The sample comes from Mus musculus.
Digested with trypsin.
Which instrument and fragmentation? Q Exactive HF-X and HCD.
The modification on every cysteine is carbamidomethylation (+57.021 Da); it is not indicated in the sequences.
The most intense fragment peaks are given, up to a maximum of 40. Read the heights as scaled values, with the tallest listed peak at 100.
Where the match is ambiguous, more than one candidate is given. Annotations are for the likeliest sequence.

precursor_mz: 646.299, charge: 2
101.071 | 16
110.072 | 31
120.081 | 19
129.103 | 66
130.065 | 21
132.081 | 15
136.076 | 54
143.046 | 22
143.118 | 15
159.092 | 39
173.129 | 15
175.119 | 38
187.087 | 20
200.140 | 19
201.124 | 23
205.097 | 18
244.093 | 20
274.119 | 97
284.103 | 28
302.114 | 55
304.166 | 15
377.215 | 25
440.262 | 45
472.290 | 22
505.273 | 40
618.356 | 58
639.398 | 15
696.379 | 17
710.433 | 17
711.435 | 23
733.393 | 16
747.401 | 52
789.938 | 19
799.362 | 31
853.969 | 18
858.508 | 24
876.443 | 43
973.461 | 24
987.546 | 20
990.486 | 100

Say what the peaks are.
175.12 y1 +R, 377.22 y3 +TT, 505.27 y4 +Q, 618.36 y5 +L, 747.40 y6 +E, 876.44 y7 +E, 990.49 y8 +N, 302.11 b2 +DW, 973.46 y8-NH3, 284.10 b2-H2O, 274.12 a2, 244.09 int(NE), 101.07 Imm-Q, 159.09 Imm-W

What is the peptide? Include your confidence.
DWNEELQTTR [0.99]
Looks chimeric with: GFVEFAAKPPAR (2+, m/z 645.35): 205.10 b2, 304.17 b3, 440.26 y4, 639.40 y6, 710.43 y7